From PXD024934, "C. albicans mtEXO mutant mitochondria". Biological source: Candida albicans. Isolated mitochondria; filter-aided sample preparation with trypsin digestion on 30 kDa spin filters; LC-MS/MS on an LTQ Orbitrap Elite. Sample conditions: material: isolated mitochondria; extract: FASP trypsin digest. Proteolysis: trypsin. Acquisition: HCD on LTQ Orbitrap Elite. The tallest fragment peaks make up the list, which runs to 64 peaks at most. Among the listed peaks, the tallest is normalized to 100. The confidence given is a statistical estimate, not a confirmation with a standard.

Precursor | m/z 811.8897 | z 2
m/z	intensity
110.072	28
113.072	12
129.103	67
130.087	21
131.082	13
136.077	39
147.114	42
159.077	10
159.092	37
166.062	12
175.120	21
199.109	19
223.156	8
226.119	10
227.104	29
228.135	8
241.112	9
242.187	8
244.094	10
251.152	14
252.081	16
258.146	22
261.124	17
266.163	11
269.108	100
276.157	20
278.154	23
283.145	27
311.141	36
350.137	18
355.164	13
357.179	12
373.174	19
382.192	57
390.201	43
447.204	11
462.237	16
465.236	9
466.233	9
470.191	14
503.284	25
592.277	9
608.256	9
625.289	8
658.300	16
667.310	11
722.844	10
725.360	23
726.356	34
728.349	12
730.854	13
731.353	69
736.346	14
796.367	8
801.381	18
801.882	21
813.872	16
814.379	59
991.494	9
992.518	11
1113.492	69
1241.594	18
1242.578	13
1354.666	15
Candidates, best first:
* MHLKPSDSPYYER	90%
Modifications: none
Molecular formula: C72H107N19O22S
Theoretical neutral mass: 1621.7559 Da
From protein: AB hydrolase-1 domain-containing protein (CAALFM_C208390WA, Q59K70)
Position in protein: 1-13
Taxon: Candida albicans
Neutral mass: 1621.765 Da
Residues the ladder does not order: M1-H2, P5-D7, S8-E12
Interpreted peaks: 175.120 [y1 +R]; 814.379 [y6]; 1113.492 [y9 +PSD]; 1241.594 [y10 +K]; 1354.666 [y11 +L]; 269.108 [b2 +MH]; 382.192 [b3 +L]; 796.367 [y6-18]; 241.112 [a2]; 110.072 [imm H]; 136.077 [imm Y]